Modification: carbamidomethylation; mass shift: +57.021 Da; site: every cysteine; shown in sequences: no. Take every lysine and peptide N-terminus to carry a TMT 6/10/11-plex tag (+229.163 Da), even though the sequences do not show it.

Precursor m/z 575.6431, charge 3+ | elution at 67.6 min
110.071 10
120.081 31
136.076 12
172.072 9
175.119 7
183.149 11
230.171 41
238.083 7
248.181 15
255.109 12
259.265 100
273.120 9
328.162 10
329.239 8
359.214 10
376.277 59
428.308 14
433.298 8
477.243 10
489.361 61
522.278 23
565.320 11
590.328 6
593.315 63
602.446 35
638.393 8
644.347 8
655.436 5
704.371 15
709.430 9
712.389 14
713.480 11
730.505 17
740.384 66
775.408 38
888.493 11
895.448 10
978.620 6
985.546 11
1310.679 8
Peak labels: y1 +R at 175.119; y4 +NTS at 477.243; y5 +I at 590.328; y6 +N at 704.371; y7 +A at 775.408; y8 +I at 888.493; y9 +P at 985.546; b1 +E at 359.214; b2 +Y at 522.278; b3 +A at 593.315; b4 +F at 740.384; a3 at 565.320; a4 at 712.389; F immonium at 120.081; Y immonium at 136.076; intact tag at 230.171
Peptide call: EYAFPIANINTSR (almost certain)
Share of listed intensity explained: 45%
Backbone bonds with an ion: 10 of 12
Protein match: NADH dehydrogenase-like protein YumB (yumB, O05267)
Protein positions: 123-135
Taxon: Bacillus subtilis

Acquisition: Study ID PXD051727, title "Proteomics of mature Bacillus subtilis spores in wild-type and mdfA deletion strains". Derived from Bacillus subtilis PY79. Sample details: strain: PY79; material: mature spores; extract: high pH reversed-phase peptide fraction; fraction: 5. Protease used: trypsin. Measured on Orbitrap Fusion.